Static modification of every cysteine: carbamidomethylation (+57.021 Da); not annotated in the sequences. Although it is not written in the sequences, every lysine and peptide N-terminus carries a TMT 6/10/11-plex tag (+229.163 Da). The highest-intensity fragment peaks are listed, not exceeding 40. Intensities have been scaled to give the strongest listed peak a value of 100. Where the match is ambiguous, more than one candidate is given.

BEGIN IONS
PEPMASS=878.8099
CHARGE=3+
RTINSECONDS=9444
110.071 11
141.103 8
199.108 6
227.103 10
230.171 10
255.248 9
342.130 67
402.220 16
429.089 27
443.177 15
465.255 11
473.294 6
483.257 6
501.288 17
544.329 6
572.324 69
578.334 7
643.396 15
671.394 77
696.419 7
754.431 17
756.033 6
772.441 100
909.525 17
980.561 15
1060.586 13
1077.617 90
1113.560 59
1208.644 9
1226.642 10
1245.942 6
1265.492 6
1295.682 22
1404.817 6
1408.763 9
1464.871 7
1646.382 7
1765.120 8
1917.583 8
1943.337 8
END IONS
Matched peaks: y6 (696.42); y9 +GGV (909.53); y10 +A (980.56); y11 +P (1077.62); y12 +M (1208.64); y13 +S (1295.68); y14 +L (1408.76); b2 +GD (402.22); b3 +V (501.29); b4 +A (572.32); b5 +V (671.39); b6 +T (772.44); b9 +PED (1113.56); b10 +L (1226.64); y4-NH3 (465.26); y5-NH3 (578.33); y11-NH3 (1060.59); b6-H2O (754.43); a3 (473.29); a4 (544.33); a5 (643.40); internal TP (199.11); internal PE (227.10); internal PED (342.13); internal TPED (443.18); internal PAGGVT (483.26); immonium H (110.07); whole tag (230.17)
Likeliest peptide: GDVAVTPEDLLSMPAGGVTLHGLR
Assignment confidence: 0.99
Mods: only the fixed ones; Elemental formula: C112[13C]4H193N30[15N]O36S; Monoisotopic mass: 2633.4050 Da; Precursor mass error: +1.1 ppm; Intensity explained: 87%; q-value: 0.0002; From protein: malate synthase (A0A3Q2C8C9); Observed mass: 2633.408 Da

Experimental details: Species: Cyprinodon variegatus. Recorded for this sample: run type: fraction series; material: liver; sex: male; TMT mix: 5 ethinyl estradiol 100 ng/L pools and 5 solvent control (DMSO) pools; time: 7 days exposure. For digestion, trypsin was used. Data were collected on LTQ Orbitrap Elite.